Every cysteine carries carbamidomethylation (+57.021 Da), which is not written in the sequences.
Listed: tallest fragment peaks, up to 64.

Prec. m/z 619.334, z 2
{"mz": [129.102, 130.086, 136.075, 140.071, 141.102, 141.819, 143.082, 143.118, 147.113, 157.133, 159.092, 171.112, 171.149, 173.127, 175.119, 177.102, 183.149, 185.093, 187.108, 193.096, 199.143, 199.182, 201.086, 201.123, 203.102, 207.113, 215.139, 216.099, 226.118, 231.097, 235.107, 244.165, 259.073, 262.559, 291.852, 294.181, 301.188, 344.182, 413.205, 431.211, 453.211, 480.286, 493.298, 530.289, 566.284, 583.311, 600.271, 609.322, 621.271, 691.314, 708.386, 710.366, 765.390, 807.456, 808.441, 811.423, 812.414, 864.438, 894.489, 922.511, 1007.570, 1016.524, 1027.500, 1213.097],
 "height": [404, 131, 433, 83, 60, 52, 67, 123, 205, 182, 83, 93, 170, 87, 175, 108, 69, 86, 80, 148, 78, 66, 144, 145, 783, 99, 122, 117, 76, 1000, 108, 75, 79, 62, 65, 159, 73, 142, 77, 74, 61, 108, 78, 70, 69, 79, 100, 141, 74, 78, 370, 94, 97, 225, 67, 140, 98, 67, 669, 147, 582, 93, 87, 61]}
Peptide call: TELSVVESVFK
How sure: 99%
PTMs: none
Calculated mass: 1236.6602 Da
Cleavages seen: 8 of 10
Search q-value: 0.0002
From protein: Eukaryotic translation initiation factor 6 (Eif6, G3HAQ2)
Position in protein: 213-223
Observed mass: 1236.653 Da
Stretches of unproven order: T1-E2, S8-V9
Marked peaks:
129.102: y1-H2O
130.086: y1-NH3
147.113: y1
171.149: VV-CO internal
173.127: LS-CO internal
187.108: SV internal
199.143: VV internal
201.123: LS internal
203.102: a2
231.097: b2
294.181: y2
344.182: b3
413.205: b4-H2O
431.211: b4
480.286: y4
530.289: b5
609.322: y5
708.386: y6
807.456: y7
894.489: y8
1007.570: y9

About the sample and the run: The sample under study is from Cricetulus griseus. Conditions of this sample: strain: CHO-K1 (monoclonal antibody producing); material: cells; medium: SFM-II; treatment: temperature shift to 31 °C. The proteins underwent trypsin digestion. Acquired on Orbitrap Eclipse with HCD.